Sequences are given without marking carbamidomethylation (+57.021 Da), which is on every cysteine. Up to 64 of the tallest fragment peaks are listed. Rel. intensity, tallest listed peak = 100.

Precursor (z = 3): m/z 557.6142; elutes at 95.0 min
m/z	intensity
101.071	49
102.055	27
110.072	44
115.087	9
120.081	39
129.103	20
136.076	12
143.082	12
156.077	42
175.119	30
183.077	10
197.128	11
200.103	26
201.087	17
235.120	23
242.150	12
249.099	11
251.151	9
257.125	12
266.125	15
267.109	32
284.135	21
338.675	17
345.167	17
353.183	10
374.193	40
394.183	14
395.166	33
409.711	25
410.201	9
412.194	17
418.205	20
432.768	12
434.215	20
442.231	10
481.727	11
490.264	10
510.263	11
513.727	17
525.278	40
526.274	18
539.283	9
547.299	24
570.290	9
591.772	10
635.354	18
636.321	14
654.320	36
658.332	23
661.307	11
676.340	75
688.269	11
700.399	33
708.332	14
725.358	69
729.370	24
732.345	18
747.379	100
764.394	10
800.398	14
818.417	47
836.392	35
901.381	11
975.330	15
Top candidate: HPQALEAAQAELQQH (prob. 99%)
Modified residues: none | Elemental formula: C71H111N23O24 | Calculated mass: 1669.8172 Da | Precursor mass error: +2.1 ppm | Share of listed intensity explained: 73% | Cleavages seen: 12 of 14 | From protein: Fatty acid synthase (FASN, P49327) | Neutral mass: 1669.821 Da | Stretches of unproven order: H1-P2, Q3-A4
Peak identities: 747.379 is b7; 676.340 is b6; 725.358 is y6; 101.071 is immonium Q; 818.417 is b8; 110.072 is immonium H; 156.077 is y1; 374.193 is b7^2+; 525.278 is y4; 654.320 is y5; 836.392 is y7-17; 395.166 is y3-17; 267.109 is y2-17; 102.055 is immonium E; 200.103 is internal QA; 409.711 is b8^2+; 547.299 is b5; 729.370 is b7-18; 235.120 is b2; 658.332 is b6-18; 284.135 is y2; 418.205 is y7-18^2+; 434.215 is b4; 345.167 is b3-18; 338.675 is b6^2+; 412.194 is y3; 201.087 is internal EA; 266.125 is y2-18; 708.332 is y6-17; 394.183 is y3-18; 800.398 is b8-18; 257.125 is internal QQ; 143.082 is internal AA; 242.150 is internal LQ; 442.231 is internal QALE; 183.077 is internal EA-18; 115.087 is internal AA-28; 539.283 is internal PQALE

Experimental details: Taxonomy: Homo sapiens. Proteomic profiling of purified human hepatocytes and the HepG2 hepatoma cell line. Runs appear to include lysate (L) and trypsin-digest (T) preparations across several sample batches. The sample: method: Q Exactive, LC-MS/MS. Fragmentation used: HCD.